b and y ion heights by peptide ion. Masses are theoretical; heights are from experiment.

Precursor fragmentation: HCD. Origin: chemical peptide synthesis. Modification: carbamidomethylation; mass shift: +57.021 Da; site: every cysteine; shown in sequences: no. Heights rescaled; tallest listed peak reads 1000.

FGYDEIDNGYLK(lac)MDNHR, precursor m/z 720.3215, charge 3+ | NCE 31
175.119 (752) [y1];
205.097 (483) [b2];
213.614 (42) [y3++];
312.178 (337) [y2];
368.160 (134) [b3];
426.221 (442) [y3];
436.706 (92) [y6++];
483.187 (125) [b4];
493.248 (40) [y7++];
541.248 (380) [y4];
574.779 (167) [y8++];
603.290 (151) [y9++];
612.230 (57) [b5];
660.312 (110) [y10++];
672.288 (966) [y5];
717.825 (464) [y11++];
725.314 (15) [b6];
744.338 (21) [b12++];
774.367 (152) [y12++];
838.888 (148) [y13++];
840.341 (5) [b7];
872.404 (1000) [y6];
896.402 (307) [y14++];
977.934 (80) [y15++];
985.488 (406) [y7];
1006.444 (136) [y16++];
1011.405 (53) [b9];
1148.552 (180) [y8];
1174.469 (6) [b10];
1205.573 (172) [y9];
1287.553 (25) [b11];
1319.616 (63) [y10];
1434.643 (199) [y11];
1547.727 (6) [y12];
1618.709 (16) [b13]

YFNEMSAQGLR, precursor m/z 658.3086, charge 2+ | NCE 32
175.119 (1000) [y1];
288.203 (522) [y2];
311.139 (490) [b2];
345.224 (64) [y3];
425.182 (228) [b3];
446.221 (40) [y8++];
473.283 (140) [y4];
631.352 (565) [y6];
685.265 (11) [b5];
762.393 (462) [y7];
772.297 (7) [b6];
843.334 (13) [b7];
891.435 (342) [y8];
1005.478 (899) [y9];
1152.547 (168) [y10]

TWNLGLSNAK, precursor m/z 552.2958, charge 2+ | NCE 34
147.113 (1000) [y1];
218.150 (109) [y2];
288.134 (471) [b2];
332.193 (92) [y3];
402.177 (153) [b3];
419.225 (196) [y4];
532.309 (70) [y5];
589.330 (494) [y6];
702.414 (262) [y7];
816.457 (610) [y8];
957.479 (369) [b9]

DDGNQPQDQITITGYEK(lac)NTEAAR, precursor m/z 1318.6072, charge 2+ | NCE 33
175.119 (381) [y1];
317.193 (434) [y3];
402.126 (400) [b4];
1311.618 (1000) [y11];
1525.749 (522) [y13]

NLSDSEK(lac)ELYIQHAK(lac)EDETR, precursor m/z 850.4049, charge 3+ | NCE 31
175.119 (253) [y1];
228.134 (1000) [b2];
276.167 (205) [y2];
315.166 (167) [b3];
325.143 (17) [y5++];
405.209 (211) [y3];
430.193 (31) [b4];
488.217 (57) [b8++];
517.225 (49) [b5];
520.236 (143) [y4];
529.249 (181) [y8++];
593.278 (99) [y9++];
646.268 (10) [b6];
649.279 (145) [y5];
649.820 (91) [y10++];
731.352 (290) [y11++];
787.894 (223) [y12++];
846.384 (48) [b7];
849.395 (164) [y6];
850.910 (928) [b14++];
852.415 (130) [y13++];
920.432 (232) [y7];
952.473 (312) [y14++];
975.427 (6) [b8];
1015.489 (33) [b16++];
1016.995 (142) [y15++];
1057.491 (418) [y8];
1060.511 (263) [y16++];
1118.024 (365) [y17++];
1137.524 (15) [b18++];
1161.540 (725) [y18++];
1185.549 (245) [y9];
1298.634 (222) [y10];
1461.697 (139) [y11];
1574.781 (73) [y12];
1703.823 (39) [y13];
1903.940 (4) [y14]

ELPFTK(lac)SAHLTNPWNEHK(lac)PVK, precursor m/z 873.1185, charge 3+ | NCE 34
147.113 (442) [y1];
243.134 (315) [b2];
246.181 (158) [y2];
272.179 (167) [y4++];
343.234 (1000) [y3];
543.350 (440) [y4];
603.817 (735) [y9++];
680.409 (382) [y5];
836.434 (194) [y13++];
915.468 (239) [y15++];
923.495 (388) [y7];
1015.526 (219) [y16++];
1066.050 (207) [y17++];
1109.574 (230) [y8];
1139.584 (325) [y18++];
1188.111 (378) [y19++];
1206.627 (784) [y9];
1320.670 (323) [y10];
1421.717 (342) [y11]

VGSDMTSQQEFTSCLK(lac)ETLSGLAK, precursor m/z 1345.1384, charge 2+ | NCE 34
147.113 (348) [y1];
218.150 (581) [y2];
331.234 (165) [y3];
359.156 (547) [b4];
388.255 (598) [y4];
475.287 (1000) [y5];
588.372 (572) [y6];
591.244 (176) [b6];
689.419 (971) [y7];
818.462 (724) [y8];
1018.578 (609) [y9];
1063.436 (231) [b10];
1131.662 (177) [y10]

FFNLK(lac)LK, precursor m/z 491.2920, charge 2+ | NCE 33
147.113 (221) [y1];
260.197 (219) [y2];
295.144 (196) [b2];
409.187 (90) [b3];
460.313 (498) [y3];
573.397 (285) [y4];
687.440 (1000) [y5];
834.508 (544) [y6]

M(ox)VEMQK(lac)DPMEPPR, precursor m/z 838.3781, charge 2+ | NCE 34
175.119 (549) [y1];
247.111 (225) [b2];
272.172 (191) [y2];
369.224 (988) [y3];
376.154 (495) [b3];
726.360 (1000) [y6];
841.387 (246) [y7];
1041.503 (287) [y8];
1169.562 (152) [y9];
1300.602 (322) [y10];
1429.645 (190) [y11]

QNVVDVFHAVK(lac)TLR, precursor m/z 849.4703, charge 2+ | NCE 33
175.119 (727) [y1];
243.109 (631) [b2];
342.177 (327) [b3];
678.885 (193) [y11++];
728.420 (225) [y12++];
759.472 (459) [y6];
896.531 (828) [y7];
1043.600 (1000) [y8];
1142.668 (242) [y9];
1257.695 (569) [y10];
1356.763 (484) [y11];
1455.832 (344) [y12]

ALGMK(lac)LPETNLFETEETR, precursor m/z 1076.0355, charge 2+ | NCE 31
175.119 (31) [y1];
185.128 (29) [b2];
242.150 (90) [b3];
276.167 (66) [y2];
373.190 (33) [b4];
405.209 (32) [y3];
534.252 (36) [y4];
573.307 (333) [b5];
620.296 (6) [y10++];
635.299 (70) [y5];
686.391 (216) [b6];
733.344 (46) [y12++];
764.342 (14) [y6];
783.443 (7) [b7];
809.413 (2) [b14++];
911.411 (47) [y7];
912.486 (3) [b8];
938.456 (10) [b16++];
983.975 (9) [y16++];
1024.495 (37) [y8];
1040.517 (12) [y17++];
1127.577 (3) [b10];
1138.537 (39) [y9];
1239.585 (86) [y10];
1368.628 (27) [y11];
1465.681 (1000) [y12];
1578.765 (144) [y13];
1778.881 (24) [y14];
1966.943 (10) [y16]

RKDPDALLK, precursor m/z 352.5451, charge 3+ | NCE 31
147.113 (1000) [y1];
187.144 (32) [y3++];
200.619 (807) [b3++];
222.663 (4) [y4++];
249.145 (214) [b4++];
260.197 (374) [y2];
285.203 (153) [b2];
306.659 (540) [b5++];
328.703 (620) [y6++];
342.177 (343) [b6++];
373.281 (154) [y3];
386.216 (13) [y7++];
398.719 (458) [b7++];
400.230 (735) [b3];
444.318 (378) [y4];
450.263 (12) [y8++];
455.261 (100) [b8++];
497.283 (44) [b4];
559.345 (196) [y5];
612.310 (127) [b5];
656.398 (214) [y6];
683.347 (247) [b6];
771.425 (15) [y7];
796.431 (370) [b7]

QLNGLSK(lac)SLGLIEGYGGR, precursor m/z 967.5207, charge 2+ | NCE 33
175.119 (289) [y1];
232.140 (120) [y2];
242.150 (65) [b2];
289.162 (339) [y3];
356.193 (53) [b3];
1321.711 (1000) [y12];
1521.827 (433) [y14]

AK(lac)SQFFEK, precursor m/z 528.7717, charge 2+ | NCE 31
147.113 (419) [y1];
272.160 (347) [b2];
276.155 (269) [y2];
359.193 (91) [b3];
423.224 (125) [y3];
493.253 (125) [y7++];
570.292 (208) [y4];
634.320 (128) [b5];
698.351 (103) [y5];
781.388 (4) [b6];
785.383 (1000) [y6];
910.430 (26) [b7];
985.499 (48) [y7]